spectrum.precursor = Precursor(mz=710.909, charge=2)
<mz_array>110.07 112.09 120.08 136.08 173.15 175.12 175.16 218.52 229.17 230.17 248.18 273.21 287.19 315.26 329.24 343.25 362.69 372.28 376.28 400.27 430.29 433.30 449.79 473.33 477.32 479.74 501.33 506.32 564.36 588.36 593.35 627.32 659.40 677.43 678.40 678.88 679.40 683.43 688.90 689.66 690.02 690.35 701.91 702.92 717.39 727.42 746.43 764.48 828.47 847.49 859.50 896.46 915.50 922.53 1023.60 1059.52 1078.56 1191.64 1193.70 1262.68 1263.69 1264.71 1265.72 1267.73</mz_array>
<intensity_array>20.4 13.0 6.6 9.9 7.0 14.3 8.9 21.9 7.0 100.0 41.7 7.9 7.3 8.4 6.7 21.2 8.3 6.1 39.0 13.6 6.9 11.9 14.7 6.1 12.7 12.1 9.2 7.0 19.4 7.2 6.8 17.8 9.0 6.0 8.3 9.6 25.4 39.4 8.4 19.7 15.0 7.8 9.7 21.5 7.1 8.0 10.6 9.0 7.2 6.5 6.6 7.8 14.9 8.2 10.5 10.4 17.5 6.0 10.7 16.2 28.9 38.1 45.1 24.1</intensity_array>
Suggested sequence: [TMT6plex]-LYSTYSTK[TMT6plex], near certain
Modified residues: a TMT 6/10/11-plex tag on the N-terminus and a TMT 6/10/11-plex tag on K8
Molecular formula: C60[13C]8H107N11[15N]2O19
Calculated mass: 1419.8015 Da
Share of listed intensity explained: 29%
Bonds covered: 7 of 7
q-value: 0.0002
Organism: Rattus norvegicus
Precursor neutral mass: 1419.803 Da
Order not shown by the fragments: none
Annotation: 376.28 y1 +K[TMT6plex]; 477.32 y2 +T; 564.36 y3 +S; 727.42 y4 +Y; 828.47 y5 +T; 915.50 y6 +S; 1078.56 y7 +Y; 343.25 b1 +[TMT6plex]-L; 506.32 b2 +Y; 593.35 b3 +S; 315.26 a1; 701.91 p-H2O²⁺; 136.08 immonium Y; 230.17 cleaved tag

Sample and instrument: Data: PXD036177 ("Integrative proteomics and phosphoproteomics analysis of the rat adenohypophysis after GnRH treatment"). Origin (species): Rattus norvegicus. Digestion protease: trypsin. Instrument = Q Exactive HF; fragmentation = HCD.